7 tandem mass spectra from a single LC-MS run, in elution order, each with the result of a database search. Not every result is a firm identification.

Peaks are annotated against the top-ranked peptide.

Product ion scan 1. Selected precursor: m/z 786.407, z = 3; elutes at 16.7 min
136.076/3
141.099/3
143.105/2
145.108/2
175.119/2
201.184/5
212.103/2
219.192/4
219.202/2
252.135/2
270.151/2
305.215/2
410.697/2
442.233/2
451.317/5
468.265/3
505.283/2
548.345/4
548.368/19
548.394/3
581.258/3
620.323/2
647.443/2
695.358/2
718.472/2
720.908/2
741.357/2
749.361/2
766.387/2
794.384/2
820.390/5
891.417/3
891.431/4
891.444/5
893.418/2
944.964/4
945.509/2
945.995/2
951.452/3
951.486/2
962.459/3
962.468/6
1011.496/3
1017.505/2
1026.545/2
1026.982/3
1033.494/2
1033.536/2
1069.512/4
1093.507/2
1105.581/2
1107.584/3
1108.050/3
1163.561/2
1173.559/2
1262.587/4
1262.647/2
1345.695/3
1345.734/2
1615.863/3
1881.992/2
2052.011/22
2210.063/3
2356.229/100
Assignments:
136.076 → imm. Y
175.119 → y1+
305.215 → intact tag
620.323 → y6-H2O+
695.358 → y7+
741.357 → b4+
749.361 → y8-NH3+
766.387 → y8+
951.452 → y10+
1011.496 → b7+
1345.734 → y14+
1615.863 → y17+
2356.229 → prec+
Best candidate: [+304.2054]-YGSEGGRPLALGQAGGVGYSR selected as M+1 50% / none of these 50%
Precursor neutral mass: 2356.199 Da (M+1 peak)

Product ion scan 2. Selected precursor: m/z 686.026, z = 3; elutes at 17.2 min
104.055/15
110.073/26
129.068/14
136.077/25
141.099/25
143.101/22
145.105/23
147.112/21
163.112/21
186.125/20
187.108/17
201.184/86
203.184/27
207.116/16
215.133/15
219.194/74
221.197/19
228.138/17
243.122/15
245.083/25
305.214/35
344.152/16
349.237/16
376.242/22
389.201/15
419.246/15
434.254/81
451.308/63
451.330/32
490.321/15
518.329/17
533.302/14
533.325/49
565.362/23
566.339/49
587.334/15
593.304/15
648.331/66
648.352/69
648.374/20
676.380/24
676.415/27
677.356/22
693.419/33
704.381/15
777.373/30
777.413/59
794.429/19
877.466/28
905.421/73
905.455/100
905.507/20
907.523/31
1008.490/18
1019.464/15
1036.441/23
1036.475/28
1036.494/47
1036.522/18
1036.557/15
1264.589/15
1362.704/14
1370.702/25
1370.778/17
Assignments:
104.055 → imm. M
305.214 → intact tag
434.254 → b1+
533.325 → b2+
565.362 → y2+
648.352 → b3+
693.419 → y3+
905.455 → b5+
907.523 → y5+
1019.464 → b6-NH3+
1036.494 → b6+
Best candidate: [+304.2054]-EVDEQMIN[+0.9840]VQNK[+304.2054] 95%
Theoretical neutral mass: 2055.0768 Da | Bond coverage: 8 of 11 | Precursor neutral mass: 2055.056 Da

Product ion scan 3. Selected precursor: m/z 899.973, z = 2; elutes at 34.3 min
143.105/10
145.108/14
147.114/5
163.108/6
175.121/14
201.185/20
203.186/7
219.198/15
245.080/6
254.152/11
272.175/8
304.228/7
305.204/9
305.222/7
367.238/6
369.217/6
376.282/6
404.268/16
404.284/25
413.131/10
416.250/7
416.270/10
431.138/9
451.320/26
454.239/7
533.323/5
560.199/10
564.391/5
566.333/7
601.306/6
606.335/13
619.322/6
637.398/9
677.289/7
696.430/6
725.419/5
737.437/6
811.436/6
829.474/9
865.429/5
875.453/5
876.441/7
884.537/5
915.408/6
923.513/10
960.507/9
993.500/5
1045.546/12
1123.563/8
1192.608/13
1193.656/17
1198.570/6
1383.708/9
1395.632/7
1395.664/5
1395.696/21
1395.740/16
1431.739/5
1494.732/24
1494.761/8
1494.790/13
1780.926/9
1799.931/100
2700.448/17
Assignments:
175.121 → y1+
376.282 → a1+
404.284 → b1+
606.335 → b3+
875.453 → y8+
923.513 → b6+
1045.546 → y10+
Best candidate: [+304.2054]-VSDFGLSAVSDQIR selected as M+1 70% / none of these 30%
Precursor neutral mass: 1797.931 Da (M+1 peak)

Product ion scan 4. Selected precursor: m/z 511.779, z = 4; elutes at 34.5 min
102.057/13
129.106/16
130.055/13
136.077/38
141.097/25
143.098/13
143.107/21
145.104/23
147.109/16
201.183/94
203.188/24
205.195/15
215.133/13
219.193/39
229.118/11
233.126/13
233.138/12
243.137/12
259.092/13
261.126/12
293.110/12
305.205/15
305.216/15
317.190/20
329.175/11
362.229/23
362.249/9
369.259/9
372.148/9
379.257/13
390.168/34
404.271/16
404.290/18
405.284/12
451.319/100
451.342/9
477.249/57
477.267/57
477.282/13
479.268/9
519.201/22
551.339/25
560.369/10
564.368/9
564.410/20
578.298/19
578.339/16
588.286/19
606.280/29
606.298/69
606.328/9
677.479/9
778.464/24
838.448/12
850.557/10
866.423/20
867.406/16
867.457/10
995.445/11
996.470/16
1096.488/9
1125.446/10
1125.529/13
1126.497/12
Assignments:
136.077 → imm. Y
362.229 → b1+
451.319 → y1+
477.267 → b2+
564.410 → y2+
578.298 → a3+
588.286 → b3-H2O+
606.298 → b3+
677.479 → y3+
866.423 → b5+
995.445 → b6+
Best candidate: [+304.2054]-GDEPYEELEILK[+304.2054] selected as M+1 99%
Theoretical neutral mass: 2042.1033 Da | Bond coverage: 8 of 11 | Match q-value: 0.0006 | Precursor neutral mass: 2043.087 Da (M+1 peak)

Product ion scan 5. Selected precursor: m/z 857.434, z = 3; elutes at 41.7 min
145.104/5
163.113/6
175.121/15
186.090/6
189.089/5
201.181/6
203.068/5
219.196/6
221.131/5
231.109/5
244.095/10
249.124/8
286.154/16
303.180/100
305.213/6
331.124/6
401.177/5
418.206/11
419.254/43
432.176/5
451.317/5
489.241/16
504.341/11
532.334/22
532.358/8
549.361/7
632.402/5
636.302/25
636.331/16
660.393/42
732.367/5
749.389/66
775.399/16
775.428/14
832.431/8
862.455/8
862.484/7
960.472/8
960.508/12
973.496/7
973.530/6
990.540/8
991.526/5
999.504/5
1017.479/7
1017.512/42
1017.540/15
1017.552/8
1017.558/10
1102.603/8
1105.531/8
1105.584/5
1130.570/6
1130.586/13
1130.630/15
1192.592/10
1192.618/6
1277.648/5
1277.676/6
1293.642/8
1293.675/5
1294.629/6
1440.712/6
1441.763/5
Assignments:
175.121 → y1+
189.089 → internal TS
203.068 → internal SD
244.095 → internal QN[+0.9840]
249.124 → internal FT
286.154 → y2-NH3+
303.180 → y2+
305.213 → intact tag
331.124 → internal SDQ
401.177 → y3-NH3+
418.206 → y3+
419.254 → b1+
489.241 → y4+
504.341 → a2+
532.334 → b2+
632.402 → a3+
636.302 → y5+
660.393 → b3+
732.367 → y6-NH3+
749.389 → y6+
775.428 → b4+
832.431 → b5+
862.484 → y7+
960.508 → b6+
973.496 → y8-NH3+
990.540 → y8+
999.504 → b7-H2O+
1017.540 → b7+
1105.584 → y9+
1130.630 → b8+
1192.592 → y10+
1277.676 → b9+
1293.642 → y11+
1440.712 → y12+
Best candidate: [+304.2054]-NLQN[+0.9840]GQGLFTSDQILFADQR 99%
Theoretical neutral mass: 2569.3079 Da | Bond coverage: 19 of 19 | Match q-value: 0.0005 | Precursor neutral mass: 2569.280 Da

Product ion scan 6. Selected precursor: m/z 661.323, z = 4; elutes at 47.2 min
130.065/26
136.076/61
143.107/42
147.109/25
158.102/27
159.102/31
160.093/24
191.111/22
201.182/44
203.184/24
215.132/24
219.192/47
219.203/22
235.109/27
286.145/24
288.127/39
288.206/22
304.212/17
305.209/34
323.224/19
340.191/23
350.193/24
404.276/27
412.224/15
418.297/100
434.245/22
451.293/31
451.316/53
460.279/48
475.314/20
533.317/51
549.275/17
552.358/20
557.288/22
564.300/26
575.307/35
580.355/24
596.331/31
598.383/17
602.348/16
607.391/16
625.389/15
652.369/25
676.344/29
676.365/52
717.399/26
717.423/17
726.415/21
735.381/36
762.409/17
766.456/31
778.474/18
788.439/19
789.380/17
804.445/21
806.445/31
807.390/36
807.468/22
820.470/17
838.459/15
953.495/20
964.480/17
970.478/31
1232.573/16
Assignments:
136.076 → imm. Y
305.209 → intact tag
418.297 → b1+
460.279 → y4+
533.317 → b2+
557.288 → y5-H2O+
575.307 → y5+
676.365 → y6+
717.399 → b4-H2O+
788.439 → b5-H2O+
789.380 → y7-H2O+
806.445 → b5+
807.390 → y7+
953.495 → b6+
970.478 → y8+
1232.573 → y10+
Best candidate: [+304.2054]-IDTTAFGTAVEN[+0.9840]FYMTDAITR 45% / [+304.2054]-IDTTAFGTAVENFYMTDAITR selected as M+1 45%
Either deamidation, or the instrument picked a heavier isotope.
Precursor neutral mass: 2641.263 Da

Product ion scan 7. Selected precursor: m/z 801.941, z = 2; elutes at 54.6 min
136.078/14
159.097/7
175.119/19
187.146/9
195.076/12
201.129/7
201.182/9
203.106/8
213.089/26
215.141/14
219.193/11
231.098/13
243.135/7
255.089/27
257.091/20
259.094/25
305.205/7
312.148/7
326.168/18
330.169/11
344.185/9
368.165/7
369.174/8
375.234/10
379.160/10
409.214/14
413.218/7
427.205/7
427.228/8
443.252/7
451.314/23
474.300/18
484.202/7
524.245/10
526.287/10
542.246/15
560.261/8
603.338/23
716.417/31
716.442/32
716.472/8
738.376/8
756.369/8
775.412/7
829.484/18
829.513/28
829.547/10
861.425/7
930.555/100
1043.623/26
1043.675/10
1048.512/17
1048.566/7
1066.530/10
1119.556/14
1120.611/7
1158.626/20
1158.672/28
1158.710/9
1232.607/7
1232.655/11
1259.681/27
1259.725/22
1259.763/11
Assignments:
175.119 → y1+
203.106 → a2+
213.089 → b2-H2O+
231.098 → b2+
243.135 → internal IE
326.168 → b3-H2O+
344.185 → b3+
375.234 → y3+
443.252 → internal LTDL
474.300 → y4+
542.246 → b5-H2O+
560.261 → b5+
603.338 → y5+
716.442 → y6+
756.369 → b7-H2O+
829.513 → y7+
930.555 → y8+
1158.672 → y10+
1259.725 → y11+
Best candidate: ETLTDLTIIEVLSR 99%
Theoretical neutral mass: 1601.8876 Da | Bond coverage: 11 of 13 | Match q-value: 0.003 | Precursor neutral mass: 1601.867 Da

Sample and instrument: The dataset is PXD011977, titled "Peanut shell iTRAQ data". Sampled organism(s): Arachis hypogaea. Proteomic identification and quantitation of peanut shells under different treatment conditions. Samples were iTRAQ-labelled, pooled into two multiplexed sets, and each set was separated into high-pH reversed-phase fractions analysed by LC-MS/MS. The sample: run type: fraction series; material: shell; extract: high-pH reversed-phase peptide fraction; itraq channels: mixed treatment conditions. The sample was digested using trypsin. Mass spectrometer: TripleTOF 5600.